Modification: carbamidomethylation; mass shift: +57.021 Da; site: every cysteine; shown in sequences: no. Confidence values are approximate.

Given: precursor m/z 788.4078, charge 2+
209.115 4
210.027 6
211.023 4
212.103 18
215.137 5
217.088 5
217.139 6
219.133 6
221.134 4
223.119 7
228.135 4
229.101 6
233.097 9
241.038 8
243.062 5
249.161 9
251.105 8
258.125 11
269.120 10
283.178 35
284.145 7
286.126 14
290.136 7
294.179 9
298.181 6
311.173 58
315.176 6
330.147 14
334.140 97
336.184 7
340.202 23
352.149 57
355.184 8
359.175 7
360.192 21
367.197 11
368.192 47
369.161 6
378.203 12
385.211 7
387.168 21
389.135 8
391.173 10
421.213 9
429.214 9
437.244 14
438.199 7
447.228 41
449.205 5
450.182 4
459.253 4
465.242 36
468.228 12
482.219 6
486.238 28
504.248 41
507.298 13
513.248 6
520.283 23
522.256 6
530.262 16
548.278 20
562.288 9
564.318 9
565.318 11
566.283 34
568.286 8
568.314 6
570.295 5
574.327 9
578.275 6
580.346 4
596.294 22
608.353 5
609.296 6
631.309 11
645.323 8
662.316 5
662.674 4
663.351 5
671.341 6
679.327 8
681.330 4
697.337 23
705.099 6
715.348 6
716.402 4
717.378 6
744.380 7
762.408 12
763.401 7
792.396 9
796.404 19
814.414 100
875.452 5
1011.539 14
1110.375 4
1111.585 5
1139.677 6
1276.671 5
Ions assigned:
- 814.414: y(9)
- 334.140: b(3)-18
- 311.173: VPGG internal
- 352.149: b(3)
- 368.192: PGGVG internal
- 447.228: y(4)
- 504.248: y(5)
- 465.242: b(4)
- 566.283: b(5)
- 486.238: y(5)-18
- 360.192: YIT-18 internal
- 387.168: GPMT internal
- 548.278: b(5)-18
- 796.404: y(9)-18
- 212.103: PGG internal
- 330.147: PMT internal
- 378.203: YIT internal
- 762.408: b(7)
- 294.179: PVP internal
- 429.214: y(4)-18
- 645.323: b(6)-18
- 219.133: y(2)
- 1111.585: y(12)
Hits:
* TSYITPVPGGVGPMTV (prob. 0.90)
Molecular formula: C71H114N16O22S | Monoisotopic mass: 1574.8014 Da | Matched intensity: 53% | Bonds covered: 7 of 15 | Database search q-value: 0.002 | Protein's organism: Saccharomyces cerevisiae | Observed mass: 1574.801 Da | Termini: one end was not made by the enzyme

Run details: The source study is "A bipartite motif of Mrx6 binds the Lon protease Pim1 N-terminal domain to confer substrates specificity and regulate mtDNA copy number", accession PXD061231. This sample is of Saccharomyces cerevisiae origin. Experimental condition: material: mitochondria. The enzyme used for digestion was trypsin. The instrument in this experiment was impact II. The software merged each recognised isotope cluster into one peak at charge 1.